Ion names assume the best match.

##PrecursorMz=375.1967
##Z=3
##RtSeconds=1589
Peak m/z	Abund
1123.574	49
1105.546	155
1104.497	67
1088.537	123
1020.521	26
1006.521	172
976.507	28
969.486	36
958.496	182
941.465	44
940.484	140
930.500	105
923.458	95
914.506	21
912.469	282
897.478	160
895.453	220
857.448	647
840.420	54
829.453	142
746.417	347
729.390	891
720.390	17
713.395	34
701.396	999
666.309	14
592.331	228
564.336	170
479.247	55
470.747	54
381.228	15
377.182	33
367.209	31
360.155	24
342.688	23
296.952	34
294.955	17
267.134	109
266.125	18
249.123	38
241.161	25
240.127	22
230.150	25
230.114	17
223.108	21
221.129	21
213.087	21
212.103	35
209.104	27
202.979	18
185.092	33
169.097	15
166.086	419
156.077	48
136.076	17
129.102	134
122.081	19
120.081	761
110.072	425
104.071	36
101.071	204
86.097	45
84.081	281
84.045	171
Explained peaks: 84.05 is imm Q-NH3; 86.10 is imm L/I; 101.07 is imm Q; 110.07 is imm H; 120.08 is imm F; 166.09 is y1; 209.10 is b2; 212.10 is internal QT-H2O; 230.11 is internal QT; 240.13 is b4++; 249.12 is y2-H2O; 266.13 is internal HQ; 267.13 is y2; 377.18 is y3-H2O; 470.75 is b8-H2O++; 479.25 is b4; 564.34 is a5; 592.33 is b5; 701.40 is a6; 729.39 is b6; 829.45 is a7; 840.42 is b7-NH3; 857.45 is b7; 930.50 is a8; 940.48 is b8-H2O; 941.47 is b8-NH3; 958.50 is b8; 969.49 is y8-NH3; 1123.57 is p
Leading candidate: HARNIHQTF
Conf.: 99%
Mods: none | Formula: C49H74N18O13 | Theoretical neutral mass: 1122.5683 Da | Backbone bonds with an ion: 6 of 8 | Taxon: Homo sapiens | Neutral mass: 1122.568 Da

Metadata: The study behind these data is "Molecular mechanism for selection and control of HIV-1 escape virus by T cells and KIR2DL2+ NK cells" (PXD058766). Species listed for the study: Homo sapiens and Human immunodeficiency virus 1. Recorded for this sample: strain: CD4.221-C*12:02; material: B lymphoblastoid cells; treatment: HIV-1 NL4-3 PolV472A infection; genotype: virus Pol V472A mutant; time: 3 days post infection; extract: HLA class I peptides (W6/32 immunoprecipitation); fraction: even fraction pool. No protease step here; the peptides were measured undigested. Instrument: Q Exactive HF.